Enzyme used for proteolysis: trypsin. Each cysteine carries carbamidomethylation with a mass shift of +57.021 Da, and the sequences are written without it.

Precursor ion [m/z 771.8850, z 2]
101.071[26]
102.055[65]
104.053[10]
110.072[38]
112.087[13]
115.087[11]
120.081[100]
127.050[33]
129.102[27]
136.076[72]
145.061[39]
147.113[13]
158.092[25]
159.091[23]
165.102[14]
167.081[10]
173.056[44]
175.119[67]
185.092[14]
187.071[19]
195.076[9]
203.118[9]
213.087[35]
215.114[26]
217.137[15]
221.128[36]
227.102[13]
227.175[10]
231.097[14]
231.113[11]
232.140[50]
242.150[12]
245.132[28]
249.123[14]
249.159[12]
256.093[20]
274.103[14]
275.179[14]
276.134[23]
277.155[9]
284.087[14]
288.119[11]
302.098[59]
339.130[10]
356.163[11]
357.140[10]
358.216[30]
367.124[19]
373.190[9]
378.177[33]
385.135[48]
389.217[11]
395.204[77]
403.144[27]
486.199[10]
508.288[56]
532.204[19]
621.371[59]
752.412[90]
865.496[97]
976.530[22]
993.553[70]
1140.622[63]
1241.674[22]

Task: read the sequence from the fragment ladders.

The precursor ion (m/z 771.8850, charge 2+) has a neutral mass of 1541.755 Da.

y ladder as read from the C-terminus, with water plus a proton (19.018) as the base:
y1 175.119: +156.101 = R
y2 232.140: +57.021 = G
y3 395.204: +163.064 = Y
y4 508.288: +113.084 = L/I
y5 621.371: +113.083 = L/I
y6 752.412: +131.041 = M
y7 865.496: +113.084 = L/I
y8 993.553: +128.057 = Q
y9 1140.622: +147.069 = F
y10 1241.674: +101.052 = T
Mass difference, last y ion to MH+: 301.09 = a gap that could be D + W

We read the b series from the N-terminus, starting from a proton (1.007):
b2 173.056: +172.049 = a gap that could be D + G
b3 302.098: +129.042 = E
b4 403.144: +101.046 = T

Together the steps give <172.049>ETFQLMLLYGR, with each open stretch written as its mass. Each L may be isoleucine.

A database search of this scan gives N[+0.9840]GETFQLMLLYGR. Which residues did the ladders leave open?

The gap of 172.049 is N[+0.9840]G, calculated 172.048.
Total: 1541.755 Da calculated, 1541.755 Da from the precursor.

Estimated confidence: 0.98
Fragment annotation: 175.119 = y1 | 232.140 = y2 | 395.204 = y3 | 508.288 = y4 | 621.371 = y5 | 752.412 = y6 | 865.496 = y7 | 993.553 = y8 | 1140.622 = y9 | 1241.674 = y10 | 173.056 = b2 | 302.098 = b3 | 403.144 = b4 | 158.092 = y1-NH3 | 215.114 = y2-NH3 | 378.177 = y3-NH3 | 976.530 = y8-NH3 | 284.087 = b3-H2O | 385.135 = b4-H2O | 532.204 = b5-H2O | 145.061 = a2 | 274.103 = a3 | 187.071 = internal GE | 213.087 = internal ET-H2O | 217.137 = internal LM-CO | 221.128 = internal TF-CO | 227.175 = internal LL | 231.097 = internal ET | 231.113 = internal TF-H2O | 242.150 = internal QL | 245.132 = internal LM | 249.123 = internal TF | 249.159 = internal LY-CO | 276.134 = internal FQ | 277.155 = internal LY | 288.119 = internal GET | 358.216 = internal LML | 373.190 = internal QLM | 389.217 = internal FQL | 101.071 = imm Q | 102.055 = imm E | 104.053 = imm M | 112.087 = imm R-NH3 | 120.081 = imm F | 136.076 = imm Y